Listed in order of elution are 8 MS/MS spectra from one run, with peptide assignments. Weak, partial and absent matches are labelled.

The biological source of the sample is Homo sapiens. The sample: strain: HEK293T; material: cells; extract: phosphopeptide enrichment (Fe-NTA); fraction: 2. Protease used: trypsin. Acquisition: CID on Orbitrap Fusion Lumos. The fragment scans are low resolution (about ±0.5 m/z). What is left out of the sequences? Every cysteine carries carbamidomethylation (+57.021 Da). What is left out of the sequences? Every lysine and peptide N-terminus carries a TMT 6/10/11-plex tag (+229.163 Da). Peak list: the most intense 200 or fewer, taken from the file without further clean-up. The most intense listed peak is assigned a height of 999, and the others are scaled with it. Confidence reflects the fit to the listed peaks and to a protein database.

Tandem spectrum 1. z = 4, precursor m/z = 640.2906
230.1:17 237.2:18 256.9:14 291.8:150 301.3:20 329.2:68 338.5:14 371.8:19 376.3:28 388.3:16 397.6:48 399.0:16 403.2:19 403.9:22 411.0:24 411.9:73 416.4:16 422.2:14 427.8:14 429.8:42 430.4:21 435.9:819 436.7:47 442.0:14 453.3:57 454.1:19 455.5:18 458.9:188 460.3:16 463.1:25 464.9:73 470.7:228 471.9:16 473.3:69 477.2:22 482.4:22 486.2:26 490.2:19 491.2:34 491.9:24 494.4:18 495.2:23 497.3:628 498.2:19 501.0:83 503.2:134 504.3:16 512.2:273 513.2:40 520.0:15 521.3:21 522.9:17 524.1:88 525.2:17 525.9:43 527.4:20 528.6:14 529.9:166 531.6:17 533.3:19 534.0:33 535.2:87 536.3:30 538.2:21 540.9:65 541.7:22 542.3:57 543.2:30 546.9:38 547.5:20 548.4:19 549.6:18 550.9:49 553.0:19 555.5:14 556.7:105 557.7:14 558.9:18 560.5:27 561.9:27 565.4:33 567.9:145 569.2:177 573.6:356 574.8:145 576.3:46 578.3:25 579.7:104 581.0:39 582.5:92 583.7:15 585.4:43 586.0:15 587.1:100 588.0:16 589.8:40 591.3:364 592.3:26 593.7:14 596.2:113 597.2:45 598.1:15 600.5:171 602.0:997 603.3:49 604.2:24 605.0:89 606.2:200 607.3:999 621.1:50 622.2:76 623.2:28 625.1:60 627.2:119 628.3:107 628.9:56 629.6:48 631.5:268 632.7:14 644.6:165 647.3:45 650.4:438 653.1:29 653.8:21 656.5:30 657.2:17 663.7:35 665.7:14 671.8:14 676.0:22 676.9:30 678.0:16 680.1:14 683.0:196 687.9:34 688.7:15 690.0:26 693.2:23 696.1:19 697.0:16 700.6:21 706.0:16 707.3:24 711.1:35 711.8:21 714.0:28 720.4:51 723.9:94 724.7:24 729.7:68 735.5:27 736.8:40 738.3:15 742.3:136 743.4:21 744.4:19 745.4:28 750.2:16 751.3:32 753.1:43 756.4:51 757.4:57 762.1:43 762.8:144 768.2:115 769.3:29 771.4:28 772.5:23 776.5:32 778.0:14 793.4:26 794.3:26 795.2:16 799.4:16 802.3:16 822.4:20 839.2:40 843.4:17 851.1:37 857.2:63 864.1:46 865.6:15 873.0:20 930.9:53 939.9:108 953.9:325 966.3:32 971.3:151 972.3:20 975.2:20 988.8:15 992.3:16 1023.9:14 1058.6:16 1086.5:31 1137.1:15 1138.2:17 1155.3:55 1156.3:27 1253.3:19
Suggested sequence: VPRPPEREDS(+79.97)DNDDDTHVR
Match confidence: 99%
Peak labels: 291.8 = b3^2+ | 329.2 = b1 | 435.9 = b9^3+ | 497.3 = b11-98^3+ | 512.2 = y4 | 513.2 = y4 isotope | 529.9 = b11^3+ | 567.9 = b12^3+ | 573.6 = b13-98^3+ | 582.5 = b3 | 583.7 = b3 isotope | 596.2 = b8^2+ | 627.2 = y5 or y10^2+ | 644.6 = b9-18^2+ or b14^3+ | 650.4 = b15-98^3+ | 683.0 = b15^3+ | 687.9 = b10-98^2+ | 742.3 = y6 | 743.4 = y6 isotope | 745.4 = b11-98^2+ | 776.5 = b5 | 939.9 = y16-98^2+ | 971.3 = y8 | 972.3 = y8 isotope | 1086.5 = y9

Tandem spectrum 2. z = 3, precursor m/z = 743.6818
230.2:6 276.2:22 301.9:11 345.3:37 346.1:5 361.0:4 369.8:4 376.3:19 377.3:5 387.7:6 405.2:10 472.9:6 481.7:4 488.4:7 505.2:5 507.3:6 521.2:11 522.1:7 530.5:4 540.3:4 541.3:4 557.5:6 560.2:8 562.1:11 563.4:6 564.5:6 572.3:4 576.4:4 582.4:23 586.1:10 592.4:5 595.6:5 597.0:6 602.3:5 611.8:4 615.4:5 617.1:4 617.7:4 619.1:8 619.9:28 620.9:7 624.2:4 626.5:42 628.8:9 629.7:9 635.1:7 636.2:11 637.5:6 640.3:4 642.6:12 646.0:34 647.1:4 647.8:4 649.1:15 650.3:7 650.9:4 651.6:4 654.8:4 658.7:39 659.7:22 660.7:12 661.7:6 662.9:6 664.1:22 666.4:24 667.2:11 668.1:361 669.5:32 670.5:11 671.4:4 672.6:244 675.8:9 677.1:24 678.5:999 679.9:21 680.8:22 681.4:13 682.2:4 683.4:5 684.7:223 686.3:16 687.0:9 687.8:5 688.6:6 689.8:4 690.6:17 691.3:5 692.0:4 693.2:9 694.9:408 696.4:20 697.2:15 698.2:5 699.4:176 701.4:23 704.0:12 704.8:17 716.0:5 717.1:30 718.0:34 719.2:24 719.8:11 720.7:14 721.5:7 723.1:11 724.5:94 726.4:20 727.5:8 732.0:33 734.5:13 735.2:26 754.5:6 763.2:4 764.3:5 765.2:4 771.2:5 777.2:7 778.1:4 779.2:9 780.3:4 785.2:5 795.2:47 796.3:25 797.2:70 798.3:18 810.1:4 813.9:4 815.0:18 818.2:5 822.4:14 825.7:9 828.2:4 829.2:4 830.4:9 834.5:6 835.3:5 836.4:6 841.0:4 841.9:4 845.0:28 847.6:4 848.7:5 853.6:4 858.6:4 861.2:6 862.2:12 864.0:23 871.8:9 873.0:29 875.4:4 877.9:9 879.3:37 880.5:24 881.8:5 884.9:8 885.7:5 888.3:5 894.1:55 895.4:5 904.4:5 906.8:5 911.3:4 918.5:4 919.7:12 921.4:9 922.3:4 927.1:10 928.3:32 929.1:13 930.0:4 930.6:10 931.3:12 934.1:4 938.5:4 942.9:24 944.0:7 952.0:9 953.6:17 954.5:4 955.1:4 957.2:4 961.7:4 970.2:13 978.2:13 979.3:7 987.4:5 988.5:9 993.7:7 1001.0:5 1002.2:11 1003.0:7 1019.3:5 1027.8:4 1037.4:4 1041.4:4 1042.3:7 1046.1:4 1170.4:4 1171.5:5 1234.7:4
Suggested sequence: DPTHDVKT(+79.97)PNT(+79.97)ETR
Match confidence: 95%
Peak labels: 276.2 = y2 | 345.3 = b1 | 626.5 = b7^2+ | 668.1 = y8^2+ or b8-98^2+ | 699.4 = y6-98 | 718.0 = y9^2+ | 795.2 = b5 | 796.3 = b5 isotope | 797.2 = y6 | 798.3 = y6 isotope | 864.0 = b11-98^2+ | 928.3 = b12-98^2+ | 942.9 = y13^2+

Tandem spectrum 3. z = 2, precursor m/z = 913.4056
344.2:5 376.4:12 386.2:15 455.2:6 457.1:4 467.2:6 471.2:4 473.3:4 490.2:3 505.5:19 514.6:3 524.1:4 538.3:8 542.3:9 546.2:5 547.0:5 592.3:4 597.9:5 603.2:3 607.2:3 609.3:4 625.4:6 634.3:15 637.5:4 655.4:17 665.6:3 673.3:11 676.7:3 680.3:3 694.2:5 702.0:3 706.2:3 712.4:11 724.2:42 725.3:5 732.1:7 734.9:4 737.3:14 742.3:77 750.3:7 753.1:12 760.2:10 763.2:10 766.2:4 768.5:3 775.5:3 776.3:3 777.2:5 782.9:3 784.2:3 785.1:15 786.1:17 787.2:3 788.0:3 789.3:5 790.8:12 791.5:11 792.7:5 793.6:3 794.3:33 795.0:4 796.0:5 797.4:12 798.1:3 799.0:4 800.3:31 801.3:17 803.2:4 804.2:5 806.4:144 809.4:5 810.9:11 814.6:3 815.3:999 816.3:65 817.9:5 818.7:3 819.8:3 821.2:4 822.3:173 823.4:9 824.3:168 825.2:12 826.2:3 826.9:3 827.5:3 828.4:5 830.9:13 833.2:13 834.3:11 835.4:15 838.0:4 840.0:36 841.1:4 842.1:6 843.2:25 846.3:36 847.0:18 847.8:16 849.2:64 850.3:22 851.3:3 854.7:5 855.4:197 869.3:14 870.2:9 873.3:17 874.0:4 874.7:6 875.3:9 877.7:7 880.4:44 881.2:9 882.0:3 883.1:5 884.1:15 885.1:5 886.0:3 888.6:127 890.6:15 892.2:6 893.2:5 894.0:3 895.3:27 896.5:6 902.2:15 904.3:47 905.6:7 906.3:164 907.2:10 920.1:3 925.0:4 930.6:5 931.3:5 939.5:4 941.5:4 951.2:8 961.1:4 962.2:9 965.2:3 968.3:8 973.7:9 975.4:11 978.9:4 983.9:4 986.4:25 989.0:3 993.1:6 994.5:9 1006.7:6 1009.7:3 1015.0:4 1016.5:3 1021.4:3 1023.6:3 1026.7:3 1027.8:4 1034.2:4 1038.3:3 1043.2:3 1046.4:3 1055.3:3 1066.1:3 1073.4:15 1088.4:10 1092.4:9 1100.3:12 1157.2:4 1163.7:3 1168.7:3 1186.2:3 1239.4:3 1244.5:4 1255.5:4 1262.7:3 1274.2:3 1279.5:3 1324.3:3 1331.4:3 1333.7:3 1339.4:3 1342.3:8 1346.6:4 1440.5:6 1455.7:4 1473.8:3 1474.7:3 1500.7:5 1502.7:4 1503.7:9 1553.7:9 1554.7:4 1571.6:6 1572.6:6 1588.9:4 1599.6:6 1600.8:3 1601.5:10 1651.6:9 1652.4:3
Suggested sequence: RS(+79.97)SLSPPSS(+79.97)AYER
Match confidence: 20%
Other contenders: RS(+79.97)SLSPPS(+79.97)SAYER, probability 15%; RS(+79.97)SLS(+79.97)PPSSAYER, probability 15%; RSS(+79.97)LSPPSS(+79.97)AYER, probability 10%
Positional isomers that this scan does not fully resolve.
Peak labels, assuming the first: 742.3 = b5-98 | 822.3 = b5-18 | 823.4 = b5-18 isotope | 888.6 = y8-98 | 904.3 = parent-18^2+ | 986.4 = y8

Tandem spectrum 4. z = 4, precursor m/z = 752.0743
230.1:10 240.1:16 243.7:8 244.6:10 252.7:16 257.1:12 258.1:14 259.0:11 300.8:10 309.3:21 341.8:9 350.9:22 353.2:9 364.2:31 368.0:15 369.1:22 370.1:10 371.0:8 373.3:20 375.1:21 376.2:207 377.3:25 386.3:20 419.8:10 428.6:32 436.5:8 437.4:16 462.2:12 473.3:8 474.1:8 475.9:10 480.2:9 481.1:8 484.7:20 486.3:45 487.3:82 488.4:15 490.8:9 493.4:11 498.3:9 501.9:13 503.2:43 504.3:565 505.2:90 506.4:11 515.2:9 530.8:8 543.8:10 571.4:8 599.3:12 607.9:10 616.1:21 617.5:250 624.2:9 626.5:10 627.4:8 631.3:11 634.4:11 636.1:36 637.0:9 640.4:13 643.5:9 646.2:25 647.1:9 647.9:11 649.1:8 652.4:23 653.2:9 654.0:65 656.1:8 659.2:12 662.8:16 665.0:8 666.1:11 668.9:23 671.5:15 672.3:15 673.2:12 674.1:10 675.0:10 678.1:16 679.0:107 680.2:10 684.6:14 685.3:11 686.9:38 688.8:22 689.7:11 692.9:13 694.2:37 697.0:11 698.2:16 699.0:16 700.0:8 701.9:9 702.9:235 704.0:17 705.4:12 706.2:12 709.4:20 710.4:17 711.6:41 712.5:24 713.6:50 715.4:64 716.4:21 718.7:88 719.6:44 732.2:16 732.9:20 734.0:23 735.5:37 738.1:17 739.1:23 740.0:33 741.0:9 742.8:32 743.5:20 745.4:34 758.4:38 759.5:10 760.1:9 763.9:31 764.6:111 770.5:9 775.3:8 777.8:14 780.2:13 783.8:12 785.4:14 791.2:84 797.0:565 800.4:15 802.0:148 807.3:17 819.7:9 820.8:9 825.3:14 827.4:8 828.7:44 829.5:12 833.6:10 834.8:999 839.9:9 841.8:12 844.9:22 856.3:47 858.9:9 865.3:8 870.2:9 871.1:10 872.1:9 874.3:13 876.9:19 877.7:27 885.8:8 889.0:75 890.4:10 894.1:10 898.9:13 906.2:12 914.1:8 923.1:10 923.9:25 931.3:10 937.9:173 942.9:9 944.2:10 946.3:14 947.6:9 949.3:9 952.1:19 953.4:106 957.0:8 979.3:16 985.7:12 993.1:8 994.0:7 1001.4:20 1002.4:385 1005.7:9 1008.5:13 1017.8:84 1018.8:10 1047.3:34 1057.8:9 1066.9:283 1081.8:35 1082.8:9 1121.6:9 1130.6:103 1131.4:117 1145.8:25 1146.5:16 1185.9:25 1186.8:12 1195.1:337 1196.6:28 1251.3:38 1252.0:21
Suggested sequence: Y(+79.97)QEDSDPERS(+79.97)DYEEQQLQK
Match confidence: 55%
Other contenders: YQEDS(+79.97)DPERS(+79.97)DYEEQQLQK, probability 35%; Y(+79.97)QEDS(+79.97)DPERSDYEEQQLQK, probability 5%
Positional isomers that this scan does not fully resolve.
Peak labels, assuming the first: 376.2 = y1 | 377.3 = y1 isotope | 486.3 = y2-18 | 487.3 = y2-17 | 488.4 = y2-17 isotope | 504.3 = y2 | 505.2 = y2 isotope | 617.5 = y3 | 740.0 = y10-98^2+ | 745.4 = y4 | 889.0 = b12-98^2+ | 937.9 = b12^2+ | 953.4 = b13-98^2+ | 1002.4 = y6 or b13^2+ | 1017.8 = b14-98^2+ | 1047.3 = b6 | 1066.9 = b14^2+ | 1081.8 = b15-98^2+ | 1131.4 = y7 | 1145.8 = b16-98^2+ | 1195.1 = b16^2+

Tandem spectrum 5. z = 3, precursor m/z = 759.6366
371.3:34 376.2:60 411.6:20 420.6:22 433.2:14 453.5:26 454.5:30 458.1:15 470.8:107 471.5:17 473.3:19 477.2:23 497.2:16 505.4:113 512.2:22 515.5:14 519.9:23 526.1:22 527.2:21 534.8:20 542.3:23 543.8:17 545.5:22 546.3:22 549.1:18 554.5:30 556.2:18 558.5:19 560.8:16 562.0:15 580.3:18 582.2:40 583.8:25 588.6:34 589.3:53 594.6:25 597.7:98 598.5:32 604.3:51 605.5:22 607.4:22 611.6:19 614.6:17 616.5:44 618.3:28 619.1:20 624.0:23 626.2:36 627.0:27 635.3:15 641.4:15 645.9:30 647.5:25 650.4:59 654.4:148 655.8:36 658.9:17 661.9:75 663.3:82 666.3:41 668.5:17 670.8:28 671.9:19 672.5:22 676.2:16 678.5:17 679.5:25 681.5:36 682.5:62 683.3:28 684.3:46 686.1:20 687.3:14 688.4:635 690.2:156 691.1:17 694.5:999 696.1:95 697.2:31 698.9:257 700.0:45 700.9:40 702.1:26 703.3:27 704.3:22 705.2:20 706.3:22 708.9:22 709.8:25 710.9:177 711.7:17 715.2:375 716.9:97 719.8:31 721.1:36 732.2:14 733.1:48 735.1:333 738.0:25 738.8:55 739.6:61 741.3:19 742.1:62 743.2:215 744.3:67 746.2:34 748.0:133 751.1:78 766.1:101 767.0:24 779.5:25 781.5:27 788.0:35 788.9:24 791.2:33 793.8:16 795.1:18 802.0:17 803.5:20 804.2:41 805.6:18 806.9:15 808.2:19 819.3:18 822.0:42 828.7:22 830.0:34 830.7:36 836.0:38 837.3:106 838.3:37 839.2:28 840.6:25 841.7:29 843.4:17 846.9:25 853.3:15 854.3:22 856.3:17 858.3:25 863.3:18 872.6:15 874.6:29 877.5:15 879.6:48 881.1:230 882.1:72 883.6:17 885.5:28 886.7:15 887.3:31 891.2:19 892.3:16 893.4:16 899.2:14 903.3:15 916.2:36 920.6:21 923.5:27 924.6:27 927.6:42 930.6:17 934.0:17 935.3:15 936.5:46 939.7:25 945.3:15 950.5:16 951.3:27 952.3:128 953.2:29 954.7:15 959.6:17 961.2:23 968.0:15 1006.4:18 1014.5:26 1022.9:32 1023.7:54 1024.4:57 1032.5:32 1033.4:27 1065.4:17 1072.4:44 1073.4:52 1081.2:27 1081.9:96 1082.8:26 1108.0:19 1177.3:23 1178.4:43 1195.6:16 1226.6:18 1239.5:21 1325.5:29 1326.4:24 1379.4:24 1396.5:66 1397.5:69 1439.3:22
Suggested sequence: LGGS(+79.97)PTNGNSMAPSS(+79.97)PDSDP
Match confidence: 60%
Other contenders: LGGS(+79.97)PTNGNSMAPSSPDS(+79.97)DP, probability 15%; LGGS(+79.97)PTNGNSMAPS(+79.97)SPDSDP, probability 10%
Positional isomers that this scan does not fully resolve.
Peak labels, assuming the first: 505.4 = b9-98^2+ | 597.7 = b10^2+ | 654.4 = b11-18^2+ | 663.3 = b11^2+ | 690.2 = b12-18^2+ or b12-17^2+ | 698.9 = b12^2+ | 766.1 = y7-18 | 767.0 = y7-18 isotope | 854.3 = y9-98 | 881.1 = y8 | 882.1 = y8 isotope | 936.5 = b7 | 952.3 = y9 | 953.2 = y9 isotope | 1081.9 = b19^2+ | 1325.5 = b11 | 1326.4 = b11 isotope | 1396.5 = b12 | 1397.5 = b12 isotope

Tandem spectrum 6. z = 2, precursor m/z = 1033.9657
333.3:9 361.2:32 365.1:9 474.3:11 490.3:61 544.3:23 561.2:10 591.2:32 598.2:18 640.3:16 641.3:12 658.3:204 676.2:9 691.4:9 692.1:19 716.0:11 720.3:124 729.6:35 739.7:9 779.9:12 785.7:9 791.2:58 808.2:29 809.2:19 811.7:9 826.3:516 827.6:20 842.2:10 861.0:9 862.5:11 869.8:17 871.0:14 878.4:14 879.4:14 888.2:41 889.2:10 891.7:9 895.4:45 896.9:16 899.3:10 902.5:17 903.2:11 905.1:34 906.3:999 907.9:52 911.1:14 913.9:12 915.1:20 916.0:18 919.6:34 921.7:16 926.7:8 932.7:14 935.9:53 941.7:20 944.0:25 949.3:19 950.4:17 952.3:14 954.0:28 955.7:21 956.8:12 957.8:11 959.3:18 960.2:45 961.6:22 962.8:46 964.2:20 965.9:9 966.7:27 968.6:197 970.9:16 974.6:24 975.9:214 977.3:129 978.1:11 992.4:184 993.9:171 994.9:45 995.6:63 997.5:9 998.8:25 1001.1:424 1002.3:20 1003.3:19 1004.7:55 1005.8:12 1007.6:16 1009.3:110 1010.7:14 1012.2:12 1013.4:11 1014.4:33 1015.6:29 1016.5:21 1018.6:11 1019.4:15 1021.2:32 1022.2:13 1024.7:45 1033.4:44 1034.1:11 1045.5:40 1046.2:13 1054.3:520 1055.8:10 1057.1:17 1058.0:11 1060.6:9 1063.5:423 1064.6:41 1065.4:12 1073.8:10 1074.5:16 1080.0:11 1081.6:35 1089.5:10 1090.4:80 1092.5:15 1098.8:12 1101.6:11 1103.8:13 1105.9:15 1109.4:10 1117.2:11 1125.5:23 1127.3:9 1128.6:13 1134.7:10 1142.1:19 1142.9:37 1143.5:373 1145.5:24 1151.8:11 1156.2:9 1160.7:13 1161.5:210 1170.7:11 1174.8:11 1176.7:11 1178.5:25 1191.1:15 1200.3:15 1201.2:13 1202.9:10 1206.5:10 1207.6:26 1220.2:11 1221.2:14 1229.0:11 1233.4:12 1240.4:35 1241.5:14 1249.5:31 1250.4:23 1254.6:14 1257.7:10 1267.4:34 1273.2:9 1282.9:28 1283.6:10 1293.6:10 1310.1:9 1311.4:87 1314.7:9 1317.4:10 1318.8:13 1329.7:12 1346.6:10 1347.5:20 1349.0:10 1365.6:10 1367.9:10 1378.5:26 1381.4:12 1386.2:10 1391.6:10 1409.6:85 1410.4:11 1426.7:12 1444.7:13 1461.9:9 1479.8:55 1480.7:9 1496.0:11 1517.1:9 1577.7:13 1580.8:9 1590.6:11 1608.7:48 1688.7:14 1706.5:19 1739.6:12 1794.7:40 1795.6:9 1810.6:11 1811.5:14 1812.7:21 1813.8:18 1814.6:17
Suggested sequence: METEADAPS(+79.97)PAPSLGER
Match confidence: 99%
Peak labels: 490.3 = b2 | 544.3 = y5-17 | 591.2 = b3 | 658.3 = y6 | 720.3 = b4 | 791.2 = b5 | 826.3 = y8 | 895.4 = y9-98 | 906.3 = b6 | 977.3 = b7 | 978.1 = b7 isotope | 992.4 = y10-98 | 1063.5 = y11-98 | 1064.6 = y11-98 isotope | 1090.4 = y10 | 1143.5 = b9-98 | 1161.5 = y11 | 1178.5 = y12-98 | 1240.4 = b10-98 | 1241.5 = b10-98 isotope | 1249.5 = y13-98 | 1250.4 = y13-98 isotope | 1311.4 = b11-98 | 1347.5 = y13 | 1378.5 = y14-98 | 1409.6 = b11 | 1410.4 = b11 isotope | 1479.8 = y15-98 | 1480.7 = y15-98 isotope | 1794.7 = b16-98 | 1795.6 = b16-98 isotope

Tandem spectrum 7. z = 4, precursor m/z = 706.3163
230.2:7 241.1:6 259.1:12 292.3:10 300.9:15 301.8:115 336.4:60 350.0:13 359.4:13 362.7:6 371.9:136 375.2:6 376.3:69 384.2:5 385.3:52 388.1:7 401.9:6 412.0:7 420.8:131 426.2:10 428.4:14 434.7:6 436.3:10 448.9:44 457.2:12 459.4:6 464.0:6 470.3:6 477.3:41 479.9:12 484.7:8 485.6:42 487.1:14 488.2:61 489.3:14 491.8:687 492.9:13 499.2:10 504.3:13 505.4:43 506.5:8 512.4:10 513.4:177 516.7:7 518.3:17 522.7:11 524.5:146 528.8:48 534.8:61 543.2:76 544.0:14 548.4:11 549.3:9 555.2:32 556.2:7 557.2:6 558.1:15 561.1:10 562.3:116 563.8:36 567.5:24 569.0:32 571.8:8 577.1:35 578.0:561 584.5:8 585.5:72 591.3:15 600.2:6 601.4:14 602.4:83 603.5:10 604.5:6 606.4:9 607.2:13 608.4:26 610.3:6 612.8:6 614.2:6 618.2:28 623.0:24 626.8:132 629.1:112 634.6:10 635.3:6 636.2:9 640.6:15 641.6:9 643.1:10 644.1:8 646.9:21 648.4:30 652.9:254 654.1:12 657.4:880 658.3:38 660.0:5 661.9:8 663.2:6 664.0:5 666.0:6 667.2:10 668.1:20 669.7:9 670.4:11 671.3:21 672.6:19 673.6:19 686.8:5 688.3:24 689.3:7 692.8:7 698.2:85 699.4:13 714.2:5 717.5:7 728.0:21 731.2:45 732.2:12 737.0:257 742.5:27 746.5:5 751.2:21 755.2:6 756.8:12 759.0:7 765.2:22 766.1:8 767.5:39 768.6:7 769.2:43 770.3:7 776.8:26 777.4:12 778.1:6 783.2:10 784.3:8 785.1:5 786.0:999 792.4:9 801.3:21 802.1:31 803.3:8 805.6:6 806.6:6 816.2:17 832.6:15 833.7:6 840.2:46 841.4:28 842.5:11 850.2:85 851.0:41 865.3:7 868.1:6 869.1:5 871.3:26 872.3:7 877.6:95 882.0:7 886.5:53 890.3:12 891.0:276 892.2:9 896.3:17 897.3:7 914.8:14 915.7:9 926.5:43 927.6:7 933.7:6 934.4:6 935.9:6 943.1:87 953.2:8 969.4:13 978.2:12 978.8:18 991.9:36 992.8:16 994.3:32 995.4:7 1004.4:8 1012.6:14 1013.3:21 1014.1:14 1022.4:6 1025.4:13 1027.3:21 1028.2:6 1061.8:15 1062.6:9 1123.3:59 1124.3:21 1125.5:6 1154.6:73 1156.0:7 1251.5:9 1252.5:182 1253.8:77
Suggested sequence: EEPLS(+79.97)EEEPCTSTAIAS(+79.97)PEK
Match confidence: 99%
Peak labels: 301.8 = y3^2+ | 336.4 = y4-98^2+ | 371.9 = y5-98^2+ | 376.3 = y1 | 420.8 = y5^2+ | 488.2 = b2 | 489.3 = b2 isotope | 505.4 = y2 | 506.5 = y2 isotope | 562.3 = b7^2+ | 578.0 = b8-98^2+ | 602.4 = y3 | 603.5 = y3 isotope | 608.4 = y10-98^2+ | 657.4 = y10^2+ | 671.3 = y4-98 | 698.2 = b4 | 737.0 = y12-98^2+ | 742.5 = y5-98 | 767.5 = b5-98 | 768.6 = b5-98 isotope | 769.2 = y4 | 770.3 = y4 isotope | 786.0 = y12^2+ | 850.2 = y13^2+ | 886.5 = b14-98^2+ | 891.0 = b13-18^2+ | 943.1 = b15-98^2+ | 1154.6 = b8-98 | 1252.5 = b8

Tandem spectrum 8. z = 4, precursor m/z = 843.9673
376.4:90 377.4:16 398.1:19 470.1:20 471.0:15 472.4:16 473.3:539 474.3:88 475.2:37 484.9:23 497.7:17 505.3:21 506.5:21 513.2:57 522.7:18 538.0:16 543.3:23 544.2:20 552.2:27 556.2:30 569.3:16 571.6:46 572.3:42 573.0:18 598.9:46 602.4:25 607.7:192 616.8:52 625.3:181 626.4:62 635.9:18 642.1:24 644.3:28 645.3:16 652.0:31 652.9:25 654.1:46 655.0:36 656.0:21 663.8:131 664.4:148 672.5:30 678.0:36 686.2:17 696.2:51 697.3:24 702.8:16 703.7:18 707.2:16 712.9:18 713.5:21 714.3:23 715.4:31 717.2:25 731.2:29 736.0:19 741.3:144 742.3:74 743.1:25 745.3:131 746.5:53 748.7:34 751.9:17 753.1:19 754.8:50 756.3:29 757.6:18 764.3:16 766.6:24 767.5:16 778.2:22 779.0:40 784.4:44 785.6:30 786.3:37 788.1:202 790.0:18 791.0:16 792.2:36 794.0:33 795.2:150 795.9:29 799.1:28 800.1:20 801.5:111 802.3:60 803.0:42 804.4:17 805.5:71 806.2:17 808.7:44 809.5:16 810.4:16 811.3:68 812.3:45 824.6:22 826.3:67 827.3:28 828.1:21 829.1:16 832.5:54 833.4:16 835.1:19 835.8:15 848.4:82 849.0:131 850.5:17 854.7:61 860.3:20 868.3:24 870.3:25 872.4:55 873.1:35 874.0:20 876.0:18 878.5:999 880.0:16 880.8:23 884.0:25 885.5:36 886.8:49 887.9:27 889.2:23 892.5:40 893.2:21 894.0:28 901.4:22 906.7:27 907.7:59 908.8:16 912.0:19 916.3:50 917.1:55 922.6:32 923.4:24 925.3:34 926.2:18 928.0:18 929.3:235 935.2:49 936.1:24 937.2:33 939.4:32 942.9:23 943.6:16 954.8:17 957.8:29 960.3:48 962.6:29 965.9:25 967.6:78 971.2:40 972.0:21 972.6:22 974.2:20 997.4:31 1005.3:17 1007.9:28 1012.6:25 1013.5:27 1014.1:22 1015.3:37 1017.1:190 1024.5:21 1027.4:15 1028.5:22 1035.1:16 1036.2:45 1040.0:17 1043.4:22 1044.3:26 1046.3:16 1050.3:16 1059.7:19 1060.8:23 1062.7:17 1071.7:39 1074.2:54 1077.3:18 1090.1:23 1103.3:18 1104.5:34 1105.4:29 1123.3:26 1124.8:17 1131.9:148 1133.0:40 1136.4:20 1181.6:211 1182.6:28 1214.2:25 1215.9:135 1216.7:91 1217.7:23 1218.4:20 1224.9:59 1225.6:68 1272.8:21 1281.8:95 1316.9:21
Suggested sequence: ILLSQTTGVAIPLHASSLDDVSLAST(+79.97)PK
Match confidence: 75%
Other contenders: ILLSQTTGVAIPLHASSLDDVSLAS(+79.97)TPK, probability 25%
Positional isomers that this scan does not fully resolve.
Peak labels, assuming the first: 376.4 = y1 | 377.4 = y1 isotope | 473.3 = y2 | 474.3 = y2 isotope | 741.3 = y4 | 742.3 = y4 isotope | 801.5 = y14-98^2+ | 878.5 = b24^3+ | 885.5 = b6 | 1012.6 = y7 | 1131.9 = b20^2+ | 1181.6 = b21^2+ | 1215.9 = b22-18^2+